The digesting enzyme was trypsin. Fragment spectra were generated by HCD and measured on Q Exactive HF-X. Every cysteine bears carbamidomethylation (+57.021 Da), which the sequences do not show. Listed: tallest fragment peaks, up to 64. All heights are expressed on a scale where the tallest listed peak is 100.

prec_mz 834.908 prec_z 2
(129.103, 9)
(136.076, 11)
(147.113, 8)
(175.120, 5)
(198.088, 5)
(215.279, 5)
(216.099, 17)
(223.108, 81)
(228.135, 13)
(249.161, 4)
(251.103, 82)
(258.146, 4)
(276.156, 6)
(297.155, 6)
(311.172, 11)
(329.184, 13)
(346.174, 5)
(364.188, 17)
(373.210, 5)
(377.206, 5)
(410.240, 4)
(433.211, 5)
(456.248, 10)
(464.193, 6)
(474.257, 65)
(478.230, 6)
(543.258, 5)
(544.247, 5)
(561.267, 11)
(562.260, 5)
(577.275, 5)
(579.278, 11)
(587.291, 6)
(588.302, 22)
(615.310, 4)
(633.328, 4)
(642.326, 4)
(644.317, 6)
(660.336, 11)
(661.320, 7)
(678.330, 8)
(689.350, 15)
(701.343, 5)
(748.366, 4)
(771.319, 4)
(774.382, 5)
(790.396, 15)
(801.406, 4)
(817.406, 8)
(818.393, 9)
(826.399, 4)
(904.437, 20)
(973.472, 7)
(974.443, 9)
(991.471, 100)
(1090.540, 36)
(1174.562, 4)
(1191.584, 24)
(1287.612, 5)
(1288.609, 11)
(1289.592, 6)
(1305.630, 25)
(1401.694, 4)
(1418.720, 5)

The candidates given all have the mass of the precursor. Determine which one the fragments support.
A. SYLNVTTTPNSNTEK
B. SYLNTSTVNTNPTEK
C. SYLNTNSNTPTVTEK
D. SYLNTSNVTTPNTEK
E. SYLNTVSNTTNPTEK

SYLNTVSNTTNPTEK, option E. b and y ions matched: 10 for A, 14 for B, 11 for C, 14 for D and 17 for E.

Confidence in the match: firm
Fragment matches: y9 at 991.471, b2 at 251.103, a2 at 223.108, y4 at 474.257, y10 at 1090.540, y12 at 1305.630, y11 at 1191.584, y5 at 588.302, y8 at 904.437, b3 at 364.188, NT internal at 216.099, y6 at 689.350, y7 at 790.396, LN internal at 228.135, LNT internal at 329.184, b5-H2O at 561.267, y12-NH3 at 1288.609, Imm-Y at 136.076, b5 at 579.278, LNT-H2O internal at 311.172, b6-H2O at 660.336, y4-H2O at 456.248, y9-NH3 at 974.443, y1-H2O at 129.103, y1 at 147.113, b6-NH3 at 661.320, b4 at 478.230, y11-H2O 2+ at 587.291, y2 at 276.156, y12-H2O 2+ at 644.317, y3 at 377.206, y12-H2O at 1287.612, NT-H2O internal at 198.088, b3-H2O at 346.174, y13 at 1418.720, y13-NH3 2+ at 701.343, y11-NH3 at 1174.562, y2-H2O at 258.146, precursor-NH3 2+ at 826.399, y13-NH3 at 1401.694